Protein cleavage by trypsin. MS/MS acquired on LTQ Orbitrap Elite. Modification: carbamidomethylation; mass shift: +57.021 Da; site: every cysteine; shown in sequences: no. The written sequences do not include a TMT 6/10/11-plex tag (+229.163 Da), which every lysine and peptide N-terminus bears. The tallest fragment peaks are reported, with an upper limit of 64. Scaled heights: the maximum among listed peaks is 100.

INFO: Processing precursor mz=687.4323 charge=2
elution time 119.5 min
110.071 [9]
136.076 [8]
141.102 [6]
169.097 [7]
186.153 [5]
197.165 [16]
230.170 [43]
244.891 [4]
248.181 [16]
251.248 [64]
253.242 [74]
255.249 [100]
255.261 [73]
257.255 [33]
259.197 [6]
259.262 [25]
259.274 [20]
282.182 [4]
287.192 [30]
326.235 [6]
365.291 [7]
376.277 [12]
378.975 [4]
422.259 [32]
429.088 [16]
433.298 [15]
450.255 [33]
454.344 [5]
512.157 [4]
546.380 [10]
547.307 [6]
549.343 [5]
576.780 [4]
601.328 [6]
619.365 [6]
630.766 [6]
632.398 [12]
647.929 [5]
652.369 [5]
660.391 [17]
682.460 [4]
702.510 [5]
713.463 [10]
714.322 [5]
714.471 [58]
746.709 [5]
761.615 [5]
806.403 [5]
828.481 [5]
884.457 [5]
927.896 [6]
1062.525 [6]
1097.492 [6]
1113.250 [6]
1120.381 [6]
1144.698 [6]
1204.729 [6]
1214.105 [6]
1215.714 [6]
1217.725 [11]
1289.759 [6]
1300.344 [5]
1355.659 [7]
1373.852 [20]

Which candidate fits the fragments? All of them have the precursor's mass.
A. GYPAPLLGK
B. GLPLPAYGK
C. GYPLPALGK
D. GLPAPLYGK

C: GYPLPALGK.

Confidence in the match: confident, 99%
Identified fragments: imm(Y) (136.076) | intact tag (230.170) | a(1) (259.197) | internal LPA (282.182) | b(1) (287.192) | y(1) (376.277) | a(2) (422.259) | y(2) (433.298) | b(2) (450.255) | y(3) (546.380) | b(3) (547.307) | internal PLPALG (549.343) | a(4) (632.398) | b(4) (660.391) | y(5) (714.471) | b(6) (828.481) | prec (1373.852)